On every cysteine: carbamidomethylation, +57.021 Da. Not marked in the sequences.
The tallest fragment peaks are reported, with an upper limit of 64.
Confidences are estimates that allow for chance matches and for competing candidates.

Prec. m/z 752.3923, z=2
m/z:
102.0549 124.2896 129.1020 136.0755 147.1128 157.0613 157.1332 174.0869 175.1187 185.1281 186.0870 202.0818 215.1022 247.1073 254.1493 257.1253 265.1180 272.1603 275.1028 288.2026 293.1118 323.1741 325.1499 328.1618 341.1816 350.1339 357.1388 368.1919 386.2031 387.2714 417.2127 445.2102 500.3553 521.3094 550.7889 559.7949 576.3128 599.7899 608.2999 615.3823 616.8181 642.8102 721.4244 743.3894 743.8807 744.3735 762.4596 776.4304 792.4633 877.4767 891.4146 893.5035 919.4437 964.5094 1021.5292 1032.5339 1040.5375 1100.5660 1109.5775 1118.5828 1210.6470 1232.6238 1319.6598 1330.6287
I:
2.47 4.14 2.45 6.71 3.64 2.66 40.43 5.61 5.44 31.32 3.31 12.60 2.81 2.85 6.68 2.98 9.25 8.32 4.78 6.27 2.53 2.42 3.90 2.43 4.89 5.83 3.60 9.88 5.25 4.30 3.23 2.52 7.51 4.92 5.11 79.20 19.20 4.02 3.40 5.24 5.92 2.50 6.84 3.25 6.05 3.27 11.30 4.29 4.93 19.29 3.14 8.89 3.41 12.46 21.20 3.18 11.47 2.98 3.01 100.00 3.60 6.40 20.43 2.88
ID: AISNPGSDFDLVLR - very high, 99%
PTMs: none | Molecular formula: C66H106N18O22 | Calculated monoisotopic mass: 1502.7729 Da | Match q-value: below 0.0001 | Precursor neutral mass: 1502.770 Da
Assigned peaks: 1118.5828 y(10), 559.7949 y(10)++, 157.1332 a(2), 185.1281 b(2), 1021.5292 y(9), 1319.6598 y(12), 877.4767 y(7), 202.0818 internal-SN, 964.5094 y(8), 368.1919 b(4)-H2O, 272.1603 b(3), 500.3553 y(4), 254.1493 b(3)-H2O, 1232.6238 y(11), 288.2026 y(2), 743.8807 prec-NH3++, 616.8181 y(11)++, 350.1339 internal-SDF, 174.0869 internal-SN-CO, 175.1187 y(1), 386.2031 b(4), 615.3823 y(5), 550.7889 y(10)-H2O++, 387.2714 y(3), 357.1388 internal-PGSD, 608.2999 y(11)-NH3++, 743.3894 prec-H2O++, 1100.5660 y(10)-H2O
Another precursor seems to contribute: VDNYKELGLNSETATVFNLK [z=3] - 147.1128 y(1), 215.1022 b(2), 521.3094 y(4), 721.4244 y(6), 792.4633 y(7), 893.5035 y(8), 1032.5339 b(9), 1109.5775 y(10)

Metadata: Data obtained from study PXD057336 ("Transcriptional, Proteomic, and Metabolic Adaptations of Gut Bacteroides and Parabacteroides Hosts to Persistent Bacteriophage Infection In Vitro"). Proteolysis was carried out with trypsin. The instrument in this experiment was Orbitrap Exploris 480; ions were fragmented by HCD.